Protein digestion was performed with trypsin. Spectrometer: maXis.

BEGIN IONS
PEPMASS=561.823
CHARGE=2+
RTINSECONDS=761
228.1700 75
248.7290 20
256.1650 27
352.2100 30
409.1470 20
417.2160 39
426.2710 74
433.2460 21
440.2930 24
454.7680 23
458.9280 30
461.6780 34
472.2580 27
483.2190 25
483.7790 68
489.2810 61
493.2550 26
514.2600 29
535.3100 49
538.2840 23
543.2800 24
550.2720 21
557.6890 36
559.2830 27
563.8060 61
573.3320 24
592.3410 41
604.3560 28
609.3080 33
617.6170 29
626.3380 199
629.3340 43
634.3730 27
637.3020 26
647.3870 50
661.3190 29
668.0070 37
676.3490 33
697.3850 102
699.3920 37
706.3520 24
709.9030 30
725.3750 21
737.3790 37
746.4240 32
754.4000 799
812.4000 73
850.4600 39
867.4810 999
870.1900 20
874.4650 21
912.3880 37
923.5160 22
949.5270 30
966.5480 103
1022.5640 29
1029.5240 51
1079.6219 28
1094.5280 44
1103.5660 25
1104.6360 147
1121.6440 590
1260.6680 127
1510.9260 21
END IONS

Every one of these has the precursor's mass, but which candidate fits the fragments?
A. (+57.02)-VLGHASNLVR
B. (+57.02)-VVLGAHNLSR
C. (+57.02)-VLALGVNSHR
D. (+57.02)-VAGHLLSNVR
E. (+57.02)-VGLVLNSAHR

Answer: B
For the b and y ions, the match counts are 2 for A, 10 for B, 2 for C, 2 for D and 4 for E.

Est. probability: 85%
Fragment assignments:
- 228.17: a2
- 256.17: b2
- 426.27: b4
- 472.26: y4-NH3
- 483.78: y9^2
- 489.28: y4
- 609.31: y5-NH3
- 626.34: y5
- 634.37: b6
- 697.39: y6
- 737.38: y7-NH3
- 754.40: y7
- 850.46: y8-NH3
- 867.48: y8
- 949.53: y9-NH3
- 966.55: y9